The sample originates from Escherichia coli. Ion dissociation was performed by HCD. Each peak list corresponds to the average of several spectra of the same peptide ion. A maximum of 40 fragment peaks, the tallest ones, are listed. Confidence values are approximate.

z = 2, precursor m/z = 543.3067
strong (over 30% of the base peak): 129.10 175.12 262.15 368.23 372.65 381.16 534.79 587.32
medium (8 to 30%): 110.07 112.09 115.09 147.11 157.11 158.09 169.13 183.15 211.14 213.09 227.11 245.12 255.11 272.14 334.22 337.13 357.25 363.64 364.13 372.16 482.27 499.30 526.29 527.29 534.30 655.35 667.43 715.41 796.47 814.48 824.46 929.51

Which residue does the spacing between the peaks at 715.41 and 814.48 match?
The gap equals 99.07 and corresponds to valine (V), which has a residue mass of 99.07.

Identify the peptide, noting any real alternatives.
RDVKPVESR
Confidence: secure
Competing matches: none close

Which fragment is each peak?
imm(R-17) (112.09), y1-18 (157.11), y1-17 (158.09), y1 (175.12), y2-17 (245.12), b2-17 (255.11), y2 (262.15), b2 (272.14), b4-17 (482.27), b4 (499.30), precursor-18^2 (534.30), precursor-17^2 (534.79), y5 (587.32), y6 (715.41), y7-18 (796.47), y7 (814.48), b7 (824.46), y8 (929.51)

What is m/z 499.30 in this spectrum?
It is b4 at m/z 499.30: the first 4 residues (RDVK), charge 1+.